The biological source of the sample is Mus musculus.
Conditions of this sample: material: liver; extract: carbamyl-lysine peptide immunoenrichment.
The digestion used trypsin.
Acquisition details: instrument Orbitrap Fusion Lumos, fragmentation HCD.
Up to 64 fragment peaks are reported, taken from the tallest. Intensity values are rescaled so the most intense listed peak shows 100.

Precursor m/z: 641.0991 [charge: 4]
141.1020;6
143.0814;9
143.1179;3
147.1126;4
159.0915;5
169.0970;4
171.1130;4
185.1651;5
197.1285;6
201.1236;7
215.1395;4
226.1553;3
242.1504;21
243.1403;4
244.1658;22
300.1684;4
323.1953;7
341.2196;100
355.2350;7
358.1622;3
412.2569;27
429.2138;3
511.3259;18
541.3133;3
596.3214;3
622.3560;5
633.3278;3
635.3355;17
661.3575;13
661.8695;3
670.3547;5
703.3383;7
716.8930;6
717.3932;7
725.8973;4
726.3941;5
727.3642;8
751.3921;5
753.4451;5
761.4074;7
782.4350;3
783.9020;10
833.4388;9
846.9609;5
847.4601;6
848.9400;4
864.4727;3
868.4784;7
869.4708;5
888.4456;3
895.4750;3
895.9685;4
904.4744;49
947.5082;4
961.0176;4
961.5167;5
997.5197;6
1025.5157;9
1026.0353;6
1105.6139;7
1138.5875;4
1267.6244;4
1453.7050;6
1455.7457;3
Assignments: 341.2196 y3, 412.2569 y4, 244.1658 y2, 242.1504 b3, 511.3259 y5, 143.0814 b2, 717.3932 b12-H2O++, 868.4784 y8, 355.2350 b4, 1026.0353 b17++, 847.4601 b14++, 197.1285 int TI-H2O, 997.5197 y9, 141.1020 int AP-CO, 622.3560 y6-H2O, 159.0915 immonium W, 670.3547 b6, 961.5167 b16++, 753.4451 y7, 726.3941 b12++, 169.0970 int AP, 895.9685 b15-H2O++, 300.1684 int LW, 171.1130 y3++, 147.1126 y1, 215.1395 int TI, 541.3133 b5, 358.1622 int IED, 226.1553 y2-H2O, 429.2138 int LWE
Top candidate: AAVLWELHK[+58.0055]PFTIEDIEVAPPK
Estimated confidence: 0.65
Observed mass: 2560.367 Da